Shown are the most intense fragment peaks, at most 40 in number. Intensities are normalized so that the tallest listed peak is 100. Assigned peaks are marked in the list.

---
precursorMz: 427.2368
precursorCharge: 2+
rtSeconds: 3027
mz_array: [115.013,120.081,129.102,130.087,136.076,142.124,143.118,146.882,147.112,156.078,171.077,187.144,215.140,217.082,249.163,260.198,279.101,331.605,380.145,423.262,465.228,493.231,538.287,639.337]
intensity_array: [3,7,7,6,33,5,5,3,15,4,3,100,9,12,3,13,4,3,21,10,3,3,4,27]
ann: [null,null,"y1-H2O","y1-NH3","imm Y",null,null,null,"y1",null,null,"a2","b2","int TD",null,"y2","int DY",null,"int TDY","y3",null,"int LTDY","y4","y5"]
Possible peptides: {"TLTDYLK": "99%"}
Formula: C39H64N8O13
Mass error: -0.3 ppm
Explained intensity: 87%
Bonds covered: 5 of 6
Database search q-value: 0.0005
From protein: Dipeptidyl peptidase 4 (DPP4, P27487)
Residues: 44-50
Organism: Homo sapiens
Precursor neutral mass: 852.459 Da
Order taken from the database: T1-L2

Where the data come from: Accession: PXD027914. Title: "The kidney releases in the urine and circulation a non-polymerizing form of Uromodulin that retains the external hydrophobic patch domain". The sample was prepared from Homo sapiens. Sample conditions: material: urine; method: Orbitrap Exploris 480, FAIMS 3 compensation voltages, 180 min gradient. Proteins were proteolysed with trypsin. Which fragmentation method? HCD.